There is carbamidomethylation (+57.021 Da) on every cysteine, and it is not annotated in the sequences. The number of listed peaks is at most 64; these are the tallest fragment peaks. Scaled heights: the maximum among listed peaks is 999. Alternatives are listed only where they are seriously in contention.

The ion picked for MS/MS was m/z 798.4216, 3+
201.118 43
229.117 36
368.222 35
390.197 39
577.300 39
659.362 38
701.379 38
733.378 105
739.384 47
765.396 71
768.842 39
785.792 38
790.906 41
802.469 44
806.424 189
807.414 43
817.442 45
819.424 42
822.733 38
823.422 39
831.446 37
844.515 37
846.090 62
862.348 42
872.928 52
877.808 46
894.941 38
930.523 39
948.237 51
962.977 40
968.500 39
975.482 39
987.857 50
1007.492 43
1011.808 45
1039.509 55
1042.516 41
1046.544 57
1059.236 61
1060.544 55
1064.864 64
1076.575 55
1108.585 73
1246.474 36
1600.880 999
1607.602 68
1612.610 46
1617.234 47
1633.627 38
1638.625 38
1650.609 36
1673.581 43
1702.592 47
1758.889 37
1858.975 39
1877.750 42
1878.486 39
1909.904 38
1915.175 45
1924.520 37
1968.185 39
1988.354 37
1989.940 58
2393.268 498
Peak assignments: 2393.27 -> parent | 733.38 -> y7 | 1076.58 -> b10 | 577.30 -> y5 | 659.36 -> y13(2+)
Likeliest peptide: NAGIETLIYTGIATEIGVESSVR (confidence 60%)
Observed mass: 2392.243 Da

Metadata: Material from Cuniculiplasma divulgatum was analysed. Conditions of this sample: strain: S5 (JCM 30642T); material: cells; medium: modified DSMZ medium 88. Peptides were generated by digestion with trypsin.